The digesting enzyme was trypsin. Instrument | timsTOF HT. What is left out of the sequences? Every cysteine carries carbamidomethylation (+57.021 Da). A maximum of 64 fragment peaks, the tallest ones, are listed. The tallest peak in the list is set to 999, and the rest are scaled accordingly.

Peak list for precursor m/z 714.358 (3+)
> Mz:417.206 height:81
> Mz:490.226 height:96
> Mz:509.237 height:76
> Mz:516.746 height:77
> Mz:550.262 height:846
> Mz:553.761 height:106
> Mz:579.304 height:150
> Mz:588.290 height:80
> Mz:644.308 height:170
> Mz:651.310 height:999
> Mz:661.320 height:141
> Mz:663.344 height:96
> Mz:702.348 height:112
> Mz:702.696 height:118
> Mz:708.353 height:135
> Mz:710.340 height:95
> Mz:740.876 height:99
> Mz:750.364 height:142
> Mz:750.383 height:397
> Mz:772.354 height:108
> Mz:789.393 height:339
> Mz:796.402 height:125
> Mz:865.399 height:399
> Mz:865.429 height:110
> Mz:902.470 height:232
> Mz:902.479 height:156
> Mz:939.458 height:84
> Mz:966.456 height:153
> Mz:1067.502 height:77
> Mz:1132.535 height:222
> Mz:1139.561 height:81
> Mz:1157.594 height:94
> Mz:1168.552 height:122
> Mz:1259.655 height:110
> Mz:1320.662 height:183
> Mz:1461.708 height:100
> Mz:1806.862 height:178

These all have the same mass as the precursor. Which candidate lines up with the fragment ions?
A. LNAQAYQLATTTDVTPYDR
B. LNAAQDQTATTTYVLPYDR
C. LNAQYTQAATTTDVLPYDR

Answer: A

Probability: 99%
Fragment annotation:
ion	m/z
y5	651.310
y4	550.262
y7	865.399
y6	750.383
b7	789.393
b8	902.470
b6-NH3	644.308
y8	966.456
b6	661.320
p-H2O^3	708.353
y10	1168.552
b7-NH3	772.354
y13^2	740.876
b11-H2O	1157.594
y9	1067.502